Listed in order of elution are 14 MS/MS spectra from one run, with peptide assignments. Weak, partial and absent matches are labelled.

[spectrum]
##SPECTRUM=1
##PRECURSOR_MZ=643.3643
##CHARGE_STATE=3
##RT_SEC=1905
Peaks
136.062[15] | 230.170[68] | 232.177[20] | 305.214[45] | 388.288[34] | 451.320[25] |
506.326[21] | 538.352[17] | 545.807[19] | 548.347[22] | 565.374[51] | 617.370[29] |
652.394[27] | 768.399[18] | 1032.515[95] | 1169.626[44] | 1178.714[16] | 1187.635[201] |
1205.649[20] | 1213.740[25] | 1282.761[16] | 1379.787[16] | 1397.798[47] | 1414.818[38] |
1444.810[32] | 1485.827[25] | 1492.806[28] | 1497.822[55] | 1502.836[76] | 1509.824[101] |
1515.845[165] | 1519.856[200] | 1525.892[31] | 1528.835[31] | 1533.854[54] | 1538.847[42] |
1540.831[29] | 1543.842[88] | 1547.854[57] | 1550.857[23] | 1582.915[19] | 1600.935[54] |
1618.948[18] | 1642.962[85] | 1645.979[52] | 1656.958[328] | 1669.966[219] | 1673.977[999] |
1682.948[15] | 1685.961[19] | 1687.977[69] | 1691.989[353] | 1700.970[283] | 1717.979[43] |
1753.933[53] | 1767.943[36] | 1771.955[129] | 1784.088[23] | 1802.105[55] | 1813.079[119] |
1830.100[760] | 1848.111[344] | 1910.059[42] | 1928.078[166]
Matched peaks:
451.320  y1 +K(tmtpro)
538.352  y2 +S
652.394  y3 +N
1213.740  y5 +K(tmtpro)E
548.347  b2 +(tmtpro)-SR
1282.761  y6-H3PO4
617.370  b3-H3PO4
1178.714  b5-H3PO4
1379.787  b7-H3PO4
1928.078  precursor
305.214  cleaved tag
Top hit: (tmtpro)-SRS(ph)K(tmtpro)ENSK(tmtpro), probability 0.85

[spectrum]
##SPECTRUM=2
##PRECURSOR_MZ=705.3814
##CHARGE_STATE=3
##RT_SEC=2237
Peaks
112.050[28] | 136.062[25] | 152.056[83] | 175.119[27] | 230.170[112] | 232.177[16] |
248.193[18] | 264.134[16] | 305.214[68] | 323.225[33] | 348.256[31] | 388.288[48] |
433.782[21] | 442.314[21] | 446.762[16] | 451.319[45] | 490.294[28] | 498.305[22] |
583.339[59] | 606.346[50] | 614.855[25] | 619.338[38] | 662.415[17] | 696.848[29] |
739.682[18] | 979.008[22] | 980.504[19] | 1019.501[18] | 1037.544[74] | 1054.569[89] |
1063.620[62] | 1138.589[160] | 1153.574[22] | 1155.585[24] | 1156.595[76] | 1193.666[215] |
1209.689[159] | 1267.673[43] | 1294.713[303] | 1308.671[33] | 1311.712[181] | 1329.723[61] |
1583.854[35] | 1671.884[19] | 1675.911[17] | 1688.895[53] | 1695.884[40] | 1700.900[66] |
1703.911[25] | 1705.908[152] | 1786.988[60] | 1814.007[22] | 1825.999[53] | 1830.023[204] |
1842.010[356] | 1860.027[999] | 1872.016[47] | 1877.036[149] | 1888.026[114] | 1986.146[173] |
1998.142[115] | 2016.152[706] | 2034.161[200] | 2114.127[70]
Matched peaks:
451.319  y1 +K(tmtpro)
498.305  b3^2+ +(tmtpro)-EEK(tmtpro)
606.346  b5^2+ +ES
446.762  y5-H3PO4^2+
1193.666  b5-H2O
2114.127  precursor
305.214  cleaved tag
Top hit: (tmtpro)-EEK(tmtpro)ESS(ph)REK(tmtpro), probability 0.70 / (tmtpro)-EEK(tmtpro)ES(ph)SREK(tmtpro), probability 0.20
Same sequence; the site is what is uncertain.

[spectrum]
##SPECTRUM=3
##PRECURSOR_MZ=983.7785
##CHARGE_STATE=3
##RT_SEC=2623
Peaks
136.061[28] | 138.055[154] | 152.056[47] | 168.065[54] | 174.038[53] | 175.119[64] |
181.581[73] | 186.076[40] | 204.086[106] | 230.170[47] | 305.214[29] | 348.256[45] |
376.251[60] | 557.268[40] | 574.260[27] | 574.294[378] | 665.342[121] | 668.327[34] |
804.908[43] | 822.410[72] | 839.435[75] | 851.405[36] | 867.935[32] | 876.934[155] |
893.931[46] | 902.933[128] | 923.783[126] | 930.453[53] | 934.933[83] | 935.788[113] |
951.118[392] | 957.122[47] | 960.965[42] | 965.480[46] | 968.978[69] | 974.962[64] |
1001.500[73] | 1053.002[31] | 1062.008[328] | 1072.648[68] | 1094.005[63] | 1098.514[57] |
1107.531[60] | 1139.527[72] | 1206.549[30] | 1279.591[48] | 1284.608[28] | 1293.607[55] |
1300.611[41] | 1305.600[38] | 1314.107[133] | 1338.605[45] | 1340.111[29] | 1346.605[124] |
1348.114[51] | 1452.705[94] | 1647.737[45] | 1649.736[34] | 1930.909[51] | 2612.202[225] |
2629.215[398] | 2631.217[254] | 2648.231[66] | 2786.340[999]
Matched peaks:
175.119  y1 +R
574.294  y5
376.251  b1 +(tmtpro)-A
665.342  b4 +SSD
851.405  b6 +GE
934.933  b16^2+
557.268  y5-NH3
839.435  y8-H3PO4
1098.514  y11-H3PO4
1284.608  y13-H3PO4
1452.705  y15-H3PO4
804.908  y16-H3PO4^2+
1094.005  y22-H3PO4^2+
1139.527  b21-H3PO4^2+
348.256  a1
951.118  precursor-H3PO4^3+
305.214  cleaved tag
Top hit: (tmtpro)-ASSDGEGTM(ox)SRPASVDGSPVS(ph)PSTNR, probability 0.80 / (tmtpro)-ASSDGEGTM(ox)SRPASVDGS(ph)PVSPSTNR, probability 0.05
Same sequence; the site is what is uncertain.

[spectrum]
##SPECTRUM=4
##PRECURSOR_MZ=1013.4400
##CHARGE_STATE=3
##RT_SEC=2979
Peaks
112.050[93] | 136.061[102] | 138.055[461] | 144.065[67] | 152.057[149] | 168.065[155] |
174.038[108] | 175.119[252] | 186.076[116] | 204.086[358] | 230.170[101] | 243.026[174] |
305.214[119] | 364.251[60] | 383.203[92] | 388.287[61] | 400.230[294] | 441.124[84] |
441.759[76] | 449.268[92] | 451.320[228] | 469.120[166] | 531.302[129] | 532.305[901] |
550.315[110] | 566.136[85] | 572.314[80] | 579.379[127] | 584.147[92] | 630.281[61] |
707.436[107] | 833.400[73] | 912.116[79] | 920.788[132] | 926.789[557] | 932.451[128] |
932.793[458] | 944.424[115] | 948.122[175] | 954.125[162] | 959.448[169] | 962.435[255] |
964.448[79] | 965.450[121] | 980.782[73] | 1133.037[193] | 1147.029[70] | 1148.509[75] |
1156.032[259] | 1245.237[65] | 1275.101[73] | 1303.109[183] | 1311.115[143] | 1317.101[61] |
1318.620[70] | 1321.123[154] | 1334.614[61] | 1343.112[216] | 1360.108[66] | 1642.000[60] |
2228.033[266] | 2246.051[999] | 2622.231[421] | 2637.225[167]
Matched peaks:
175.119  y1 +R
400.230  y3 +PQ
572.314  y5 +AT
833.400  y7 +C(cam)T
962.435  y8 +E
1148.509  y10 +AD
449.268  b2 +(tmtpro)-SG
630.281  b3 +T(ph)
383.203  y3-NH3
944.424  y8-H2O
1156.032  y21-H3PO4^2+
532.305  b3-H3PO4
441.759  b6-H3PO4^2+
364.251  a1
980.782  precursor-H3PO4^3+
305.214  cleaved tag
Top hit: (tmtpro)-SGT(ph)PPRPGS(ph)VTNM(ox)QADEC(cam)TATPQR, probability 0.55 / (tmtpro)-SGT(ph)PPRPGSVT(ph)NM(ox)QADEC(cam)TATPQR, probability 0.35
Same sequence; the site is what is uncertain.

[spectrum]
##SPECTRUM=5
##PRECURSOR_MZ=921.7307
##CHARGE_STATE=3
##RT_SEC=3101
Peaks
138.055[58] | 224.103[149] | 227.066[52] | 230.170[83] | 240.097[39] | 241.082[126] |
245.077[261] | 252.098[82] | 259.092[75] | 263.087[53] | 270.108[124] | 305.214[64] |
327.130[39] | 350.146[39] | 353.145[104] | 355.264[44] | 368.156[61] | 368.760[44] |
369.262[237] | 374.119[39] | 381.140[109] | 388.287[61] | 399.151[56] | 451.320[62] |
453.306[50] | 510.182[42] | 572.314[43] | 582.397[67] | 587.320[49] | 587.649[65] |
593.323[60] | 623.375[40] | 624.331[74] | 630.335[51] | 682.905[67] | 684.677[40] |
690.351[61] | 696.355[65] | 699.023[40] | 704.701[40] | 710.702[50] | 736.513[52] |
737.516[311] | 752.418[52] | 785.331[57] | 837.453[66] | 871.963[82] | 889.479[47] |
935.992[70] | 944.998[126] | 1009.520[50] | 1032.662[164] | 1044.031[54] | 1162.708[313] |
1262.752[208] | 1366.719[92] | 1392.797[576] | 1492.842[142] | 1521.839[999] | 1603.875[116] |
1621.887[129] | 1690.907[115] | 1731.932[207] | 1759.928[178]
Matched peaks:
263.087  y2 +ED
737.516  b1 +(tmtpro)-K(tmtpro)
369.262  b1^2+
453.306  b3^2+ +PA
1162.708  b5 +QE
1392.797  b7 +TE
1521.839  b8 +E
245.077  y2-H2O
374.119  y3-H2O
623.375  b6-H2O^2+
752.418  b8-H2O^2+
241.082  int EE-H2O
259.092  int EE
305.214  cleaved tag
Top hit: (tmtpro)-K(tmtpro)PAQETEETS(ph)SQES(ph)AEED, probability 0.20 / (tmtpro)-K(tmtpro)PAQETEETS(ph)S(ph)QESAEED, probability 0.15 / (tmtpro)-K(tmtpro)PAQETEETSS(ph)QES(ph)AEED, probability 0.15 / (tmtpro)-K(tmtpro)PAQET(ph)EETSS(ph)QESAEED, probability 0.10
Same sequence; the site is what is uncertain.

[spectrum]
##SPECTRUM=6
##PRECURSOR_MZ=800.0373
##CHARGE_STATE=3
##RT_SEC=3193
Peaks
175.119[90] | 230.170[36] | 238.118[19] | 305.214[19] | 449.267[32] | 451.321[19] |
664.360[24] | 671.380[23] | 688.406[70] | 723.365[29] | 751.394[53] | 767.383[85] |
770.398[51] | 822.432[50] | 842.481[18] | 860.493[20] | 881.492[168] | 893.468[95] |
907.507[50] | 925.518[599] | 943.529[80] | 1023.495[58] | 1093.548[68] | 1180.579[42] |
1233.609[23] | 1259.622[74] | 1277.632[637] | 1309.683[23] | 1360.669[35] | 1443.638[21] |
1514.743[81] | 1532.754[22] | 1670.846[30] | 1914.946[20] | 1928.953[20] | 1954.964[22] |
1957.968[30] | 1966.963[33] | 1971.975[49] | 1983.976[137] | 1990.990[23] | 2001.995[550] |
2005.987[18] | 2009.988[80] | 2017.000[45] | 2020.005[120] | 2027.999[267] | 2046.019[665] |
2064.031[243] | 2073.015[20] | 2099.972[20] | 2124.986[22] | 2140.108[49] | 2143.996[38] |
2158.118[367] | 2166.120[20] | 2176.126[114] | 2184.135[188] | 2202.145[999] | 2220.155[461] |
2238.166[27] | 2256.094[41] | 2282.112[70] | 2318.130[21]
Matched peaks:
175.119  y1 +R
664.360  y6
751.394  y7 +S
822.432  y8 +A
893.468  y9 +A
1093.548  y11 +AE
1180.579  y12 +S
1277.632  y13 +P
1259.622  y13-H2O
1360.669  y14-H3PO4
1514.743  y16-H3PO4
1670.846  y17-H3PO4
688.406  b4-H3PO4
842.481  b6-H3PO4
1023.495  b7-H3PO4
767.383  precursor-H3PO4^3+
305.214  cleaved tag
Top hit: (tmtpro)-GTS(ph)RPGT(ph)PSAEAASTSSTLR, probability 0.60 / (tmtpro)-GT(ph)SRPGT(ph)PSAEAASTSSTLR, probability 0.35
Same sequence; the site is what is uncertain.

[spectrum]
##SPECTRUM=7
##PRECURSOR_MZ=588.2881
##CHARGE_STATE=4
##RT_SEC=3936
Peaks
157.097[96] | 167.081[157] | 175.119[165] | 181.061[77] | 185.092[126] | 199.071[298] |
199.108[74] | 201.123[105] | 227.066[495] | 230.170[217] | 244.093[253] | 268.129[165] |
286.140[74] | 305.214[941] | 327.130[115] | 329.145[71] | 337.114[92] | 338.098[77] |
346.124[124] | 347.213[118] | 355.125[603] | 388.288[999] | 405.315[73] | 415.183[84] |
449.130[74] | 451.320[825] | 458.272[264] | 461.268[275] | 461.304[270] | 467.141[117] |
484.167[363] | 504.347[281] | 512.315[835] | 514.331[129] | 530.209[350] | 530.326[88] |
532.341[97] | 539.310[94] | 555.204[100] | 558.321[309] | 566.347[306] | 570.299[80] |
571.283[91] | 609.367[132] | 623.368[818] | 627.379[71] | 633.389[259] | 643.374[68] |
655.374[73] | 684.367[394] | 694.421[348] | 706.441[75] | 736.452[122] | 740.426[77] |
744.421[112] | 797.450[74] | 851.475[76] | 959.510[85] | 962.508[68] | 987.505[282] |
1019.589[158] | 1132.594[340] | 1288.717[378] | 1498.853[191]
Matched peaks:
451.320  y1 +K(tmtpro)
566.347  y2 +D
623.368  y3 +G
736.452  y4 +L
851.475  y5 +D
962.508  y6-H2O
227.066  b2-H3PO4
355.125  b3-H3PO4
484.167  b4-H3PO4
555.204  b5-H3PO4
987.505  b6-H3PO4
268.129  int PST-H2O
286.140  int PST
329.145  int QEA
346.124  int TED
415.183  int PSTE
530.209  int PSTED
633.389  int EAK(tmtpro)
305.214  cleaved tag
Top hit: (ac)-S(ph)DQEAK(tmtpro)PSTEDLGDK(tmtpro), probability 0.99

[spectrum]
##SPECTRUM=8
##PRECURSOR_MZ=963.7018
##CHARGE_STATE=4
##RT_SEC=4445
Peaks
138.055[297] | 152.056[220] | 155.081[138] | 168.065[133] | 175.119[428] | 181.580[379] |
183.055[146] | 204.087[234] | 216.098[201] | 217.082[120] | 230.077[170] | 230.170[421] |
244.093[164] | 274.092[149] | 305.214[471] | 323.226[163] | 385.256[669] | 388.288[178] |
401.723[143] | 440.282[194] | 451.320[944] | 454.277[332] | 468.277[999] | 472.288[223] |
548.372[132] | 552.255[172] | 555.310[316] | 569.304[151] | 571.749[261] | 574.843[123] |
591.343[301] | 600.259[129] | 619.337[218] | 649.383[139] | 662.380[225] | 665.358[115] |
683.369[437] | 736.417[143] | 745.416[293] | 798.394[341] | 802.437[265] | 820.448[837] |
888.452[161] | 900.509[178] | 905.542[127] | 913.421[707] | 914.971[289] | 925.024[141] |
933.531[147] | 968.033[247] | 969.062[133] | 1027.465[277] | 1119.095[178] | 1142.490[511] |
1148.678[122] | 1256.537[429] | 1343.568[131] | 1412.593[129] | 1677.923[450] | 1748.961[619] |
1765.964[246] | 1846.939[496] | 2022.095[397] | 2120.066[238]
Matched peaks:
175.119  y1 +R
385.256  y3 +PL
552.255  y4 +S(ph)
888.452  y13^2+
1846.939  y14 +A
2120.066  y17 +SSV
468.277  b1 +(tmtpro)-Y
555.310  b2 +S
683.369  b3 +Q
798.394  b4 +D
913.421  b5 +D
1027.465  b6 +N
1142.490  b7 +D
1256.537  b9 +GG
1343.568  b10 +S
454.277  y4-H3PO4
569.304  y5-H3PO4
1148.678  y7-H3PO4
574.843  y7-H3PO4^2+
1677.923  y13-H3PO4
1748.961  y14-H3PO4
914.971  y14-H2O^2+
968.033  y16-H3PO4^2+
2022.095  y17-H3PO4
1119.095  y20-H3PO4^2+
665.358  b3-H2O
1412.593  b11-H2O
440.282  a1
216.098  int SQ
230.077  int DN
244.093  int QD
305.214  cleaved tag
Top hit: (tmtpro)-YSQDDNDGGSSSSGASSVAGSQGTVFK(tmtpro)DS(ph)PLR, probability 0.99

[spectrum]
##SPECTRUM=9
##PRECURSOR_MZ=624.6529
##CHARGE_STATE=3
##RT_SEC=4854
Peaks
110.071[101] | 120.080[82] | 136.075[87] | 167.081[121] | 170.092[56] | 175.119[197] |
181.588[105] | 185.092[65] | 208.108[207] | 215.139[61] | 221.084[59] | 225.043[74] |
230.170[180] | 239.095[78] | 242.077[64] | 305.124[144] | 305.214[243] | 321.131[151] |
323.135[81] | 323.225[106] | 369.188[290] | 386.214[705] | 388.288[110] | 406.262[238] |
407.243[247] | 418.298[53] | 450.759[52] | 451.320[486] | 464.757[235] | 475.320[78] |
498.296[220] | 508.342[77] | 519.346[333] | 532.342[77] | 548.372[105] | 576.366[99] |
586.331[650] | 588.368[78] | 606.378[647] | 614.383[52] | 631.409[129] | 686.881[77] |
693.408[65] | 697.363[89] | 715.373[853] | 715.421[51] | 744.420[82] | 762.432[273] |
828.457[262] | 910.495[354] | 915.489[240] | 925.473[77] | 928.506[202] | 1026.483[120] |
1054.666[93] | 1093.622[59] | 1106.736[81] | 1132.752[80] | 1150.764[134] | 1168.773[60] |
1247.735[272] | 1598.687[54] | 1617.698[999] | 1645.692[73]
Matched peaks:
175.119  y1 +R
386.214  y4 +PGG
586.331  y6 +SL
715.373  y7 +E
828.457  y8 +I
915.489  y9 +S
406.262  b1 +(tmtpro)-T
519.346  b2 +I
606.378  b3 +S
693.408  b4 +S
369.188  y4-NH3
697.363  y7-H2O
588.368  b3-H2O
762.432  b5-H3PO4
1026.483  b7-H2O
167.081  int PS-H2O
185.092  int PS
305.214  cleaved tag
Top hit: (tmtpro)-TISSS(ph)PSIESLPGGR, probability 0.98

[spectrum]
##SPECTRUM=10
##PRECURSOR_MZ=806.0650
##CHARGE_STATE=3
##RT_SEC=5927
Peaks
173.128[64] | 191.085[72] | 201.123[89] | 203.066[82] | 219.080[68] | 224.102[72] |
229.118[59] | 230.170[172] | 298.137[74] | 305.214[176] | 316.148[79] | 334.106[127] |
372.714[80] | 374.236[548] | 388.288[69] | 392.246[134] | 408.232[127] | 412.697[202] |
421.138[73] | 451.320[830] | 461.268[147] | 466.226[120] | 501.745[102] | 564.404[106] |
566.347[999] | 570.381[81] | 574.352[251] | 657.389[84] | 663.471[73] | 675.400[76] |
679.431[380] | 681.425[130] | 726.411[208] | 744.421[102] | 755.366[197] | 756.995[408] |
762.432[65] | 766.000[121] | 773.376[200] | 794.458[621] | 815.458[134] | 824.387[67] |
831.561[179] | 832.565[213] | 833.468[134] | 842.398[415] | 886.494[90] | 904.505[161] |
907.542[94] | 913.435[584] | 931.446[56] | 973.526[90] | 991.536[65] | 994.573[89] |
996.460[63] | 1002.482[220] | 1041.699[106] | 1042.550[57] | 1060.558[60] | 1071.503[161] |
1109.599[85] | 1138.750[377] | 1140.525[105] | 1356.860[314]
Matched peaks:
451.320  y1 +K(tmtpro)
566.347  y2 +D
679.431  y3 +I
794.458  y4 +D
907.542  y5 +L
994.573  y6 +S
1109.599  y7 +D
392.246  b1 +(tmtpro)-S
773.376  b4 +S(ph)IT
931.446  b6 +SA
1002.482  b7 +A
461.268  b2-H3PO4
574.352  b3-H3PO4
675.400  b4-H3PO4
755.366  b4-H2O
762.432  b5-H3PO4
842.398  b5-H2O
833.468  b6-H3PO4
913.435  b6-H2O
904.505  b7-H3PO4
991.536  b8-H3PO4
1071.503  b8-H2O
173.128  int SL-CO
191.085  int SM-CO
201.123  int SL
203.066  int DS
219.080  int SM
229.118  int LD
298.137  int DSL-H2O
316.148  int DSL
334.106  int SMD
421.138  int SSMD
305.214  cleaved tag
Top hit: (tmtpro)-SS(ph)ITSAASSMDSLDIDK(tmtpro), probability 0.90 / (tmtpro)-S(ph)SITSAASSMDSLDIDK(tmtpro), probability 0.10
Same sequence; the site is what is uncertain.

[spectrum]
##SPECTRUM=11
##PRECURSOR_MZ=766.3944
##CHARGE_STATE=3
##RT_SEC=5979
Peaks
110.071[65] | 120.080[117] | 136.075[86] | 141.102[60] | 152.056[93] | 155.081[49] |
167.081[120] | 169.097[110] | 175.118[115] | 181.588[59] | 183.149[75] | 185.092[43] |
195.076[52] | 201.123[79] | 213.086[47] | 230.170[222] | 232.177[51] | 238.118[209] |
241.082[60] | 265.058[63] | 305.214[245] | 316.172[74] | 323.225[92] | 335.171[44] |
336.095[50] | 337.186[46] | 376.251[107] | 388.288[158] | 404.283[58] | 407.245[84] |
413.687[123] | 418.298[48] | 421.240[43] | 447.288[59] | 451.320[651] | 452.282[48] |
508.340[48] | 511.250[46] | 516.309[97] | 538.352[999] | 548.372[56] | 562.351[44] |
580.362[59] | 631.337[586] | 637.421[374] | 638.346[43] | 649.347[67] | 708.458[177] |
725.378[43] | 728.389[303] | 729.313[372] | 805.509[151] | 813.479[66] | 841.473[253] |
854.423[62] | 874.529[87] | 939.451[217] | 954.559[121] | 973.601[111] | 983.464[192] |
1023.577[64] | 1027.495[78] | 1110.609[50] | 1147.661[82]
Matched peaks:
451.320  y1 +K(tmtpro)
538.352  y2 +S
637.421  y3 +V
708.458  y4 +A
805.509  y5 +P
376.251  b1 +(tmtpro)-A
447.288  b2 +A
729.313  b4 +S(ph)D
939.451  b6 +PL
874.529  y6-H3PO4
973.601  y7-H3PO4
1147.661  y9-H3PO4
516.309  b3-H3PO4
631.337  b4-H3PO4
728.389  b5-H3PO4
841.473  b6-H3PO4
954.559  b7-H3PO4
141.102  int PA-CO
169.097  int PA
185.092  int DP-CO
201.123  int LS
213.086  int DP
265.058  int S(ph)P
336.095  int S(ph)PA
305.214  cleaved tag
Top hit: (tmtpro)-AAS(ph)DPLLSSVS(ph)PAVSK(tmtpro), probability 0.95

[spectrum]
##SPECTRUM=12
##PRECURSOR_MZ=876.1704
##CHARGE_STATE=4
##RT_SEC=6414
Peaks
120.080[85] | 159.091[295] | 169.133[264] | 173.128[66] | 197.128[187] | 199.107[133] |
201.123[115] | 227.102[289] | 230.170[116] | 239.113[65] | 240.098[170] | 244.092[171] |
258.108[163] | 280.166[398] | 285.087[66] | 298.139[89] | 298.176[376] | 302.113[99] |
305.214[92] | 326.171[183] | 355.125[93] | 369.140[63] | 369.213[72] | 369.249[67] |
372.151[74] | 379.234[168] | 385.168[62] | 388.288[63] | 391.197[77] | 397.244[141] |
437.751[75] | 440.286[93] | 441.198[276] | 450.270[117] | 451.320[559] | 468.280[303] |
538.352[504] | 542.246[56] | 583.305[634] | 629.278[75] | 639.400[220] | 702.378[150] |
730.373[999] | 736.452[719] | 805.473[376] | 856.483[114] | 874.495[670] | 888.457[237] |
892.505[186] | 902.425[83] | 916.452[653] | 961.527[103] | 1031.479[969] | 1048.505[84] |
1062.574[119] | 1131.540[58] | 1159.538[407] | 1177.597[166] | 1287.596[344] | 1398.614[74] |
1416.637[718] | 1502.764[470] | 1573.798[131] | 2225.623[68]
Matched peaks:
451.320  y1 +K(tmtpro)
538.352  y2 +S
639.400  y3 +T
736.452  y4 +P
468.280  b1 +(tmtpro)-Y
583.305  b2 +D
730.373  b3 +F
916.452  b4 +W
1031.479  b5 +D
1159.538  b6 +Q
1287.596  b7 +Q
1416.637  b8 +E
805.473  y5-H3PO4
892.505  y6-H3PO4
440.286  a1
702.378  a3
888.457  a4
1131.540  a6
169.133  int PV-CO
173.128  int VT-CO
197.128  int PV
199.107  int PT
201.123  int VT
227.102  int EP
240.098  int QE-H2O
244.092  int DQ
258.108  int QE
280.166  int PVT-H2O
298.139  int APE
298.176  int PVT
302.113  int WD
326.171  int EPV
369.213  int TVAP
372.151  int DQQ
397.244  int PVTV
441.198  int PEVD
542.246  int PEVDT
629.278  int PEVDTS
120.080  imm F
159.091  imm W
305.214  cleaved tag
Top hit: (tmtpro)-YDFWDQQEPVTVAPEVDTSSS(ph)PTSK(tmtpro), probability 0.95

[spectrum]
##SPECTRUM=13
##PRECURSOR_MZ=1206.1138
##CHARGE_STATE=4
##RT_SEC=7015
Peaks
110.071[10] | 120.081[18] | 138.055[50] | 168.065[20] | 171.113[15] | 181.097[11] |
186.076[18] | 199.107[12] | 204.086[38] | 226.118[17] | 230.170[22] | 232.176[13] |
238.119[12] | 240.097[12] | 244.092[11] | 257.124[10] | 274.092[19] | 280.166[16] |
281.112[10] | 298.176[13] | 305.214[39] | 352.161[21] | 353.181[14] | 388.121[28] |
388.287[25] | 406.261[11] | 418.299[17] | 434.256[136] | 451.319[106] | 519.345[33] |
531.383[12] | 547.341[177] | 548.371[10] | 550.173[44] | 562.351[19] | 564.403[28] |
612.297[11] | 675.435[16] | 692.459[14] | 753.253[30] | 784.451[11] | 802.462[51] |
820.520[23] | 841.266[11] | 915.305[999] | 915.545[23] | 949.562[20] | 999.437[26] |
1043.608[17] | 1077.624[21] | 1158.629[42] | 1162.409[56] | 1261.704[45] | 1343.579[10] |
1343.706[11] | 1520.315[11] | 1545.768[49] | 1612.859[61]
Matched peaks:
451.319  y1 +K(tmtpro)
564.403  y2 +I
692.459  y3 +Q
820.520  y4 +Q
949.562  y5 +E
1077.624  y7 +GA
1261.704  y9 +PS
434.256  b1 +(tmtpro)-E
547.341  b2 +I
802.462  b5 +PGT
915.545  b6 +L
1043.608  b7 +Q
1158.629  b8 +D
1343.706  b10 +GQ
1545.768  b12 +SD
675.435  y3-NH3
1612.859  y13-H3PO4
784.451  b5-H2O
406.261  a1
519.345  a2
280.166  int PTV-H2O
298.176  int PTV
612.297  int PGTLQD
305.214  cleaved tag
Top hit: (tmtpro)-EIPGTLQDGQSDPTVASQQLADLSILEPQGS(ph)PSGAEQQIK(tmtpro), probability 0.80

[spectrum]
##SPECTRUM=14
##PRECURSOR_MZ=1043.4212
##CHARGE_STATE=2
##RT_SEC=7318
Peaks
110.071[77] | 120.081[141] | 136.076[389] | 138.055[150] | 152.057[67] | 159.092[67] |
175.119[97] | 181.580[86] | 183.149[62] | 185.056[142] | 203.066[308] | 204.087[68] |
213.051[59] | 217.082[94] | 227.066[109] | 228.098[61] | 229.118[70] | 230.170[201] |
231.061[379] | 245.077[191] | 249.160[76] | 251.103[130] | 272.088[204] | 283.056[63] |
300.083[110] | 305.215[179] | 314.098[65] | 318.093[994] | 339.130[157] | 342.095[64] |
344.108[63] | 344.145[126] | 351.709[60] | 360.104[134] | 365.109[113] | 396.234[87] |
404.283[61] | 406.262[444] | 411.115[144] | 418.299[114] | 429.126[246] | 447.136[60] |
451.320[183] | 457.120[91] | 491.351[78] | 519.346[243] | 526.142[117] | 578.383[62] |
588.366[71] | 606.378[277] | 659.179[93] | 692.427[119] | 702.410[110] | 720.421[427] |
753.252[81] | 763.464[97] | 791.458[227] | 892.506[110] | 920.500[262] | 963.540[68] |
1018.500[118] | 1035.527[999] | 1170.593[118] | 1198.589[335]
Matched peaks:
406.262  b1 +(tmtpro)-T
519.346  b2 +L
606.378  b3 +S
720.421  b4 +N
791.458  b5 +A
920.500  b6 +E
1035.527  b7 +D
1198.589  b8 +Y
203.066  y2-H3PO4
318.093  y3-H3PO4
447.136  y4-H3PO4
588.366  b3-H2O
702.410  b4-H2O
1018.500  b7-NH3
491.351  a2
578.383  a3
692.427  a4
763.464  a5
892.506  a6
1170.593  a8
217.082  int ED-CO
227.066  int ED-H2O
229.118  int LD
231.061  int DD
245.077  int ED
342.095  int DDE-H2O
344.145  int LDD
360.104  int DDE
136.076  imm Y
305.215  cleaved tag
Top hit: (tmtpro)-TLSNAEDYLDDEDS(ph)D, probability 0.99

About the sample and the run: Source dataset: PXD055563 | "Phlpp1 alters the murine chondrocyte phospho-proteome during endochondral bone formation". Organism: Mus musculus. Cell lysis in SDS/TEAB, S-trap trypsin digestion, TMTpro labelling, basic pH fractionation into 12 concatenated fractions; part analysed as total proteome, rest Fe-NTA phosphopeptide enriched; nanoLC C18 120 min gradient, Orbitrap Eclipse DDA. Sample details: material: chondrocytes; extract: phosphopeptide enriched (Fe-NTA); fraction: 05. Proteolysis: trypsin.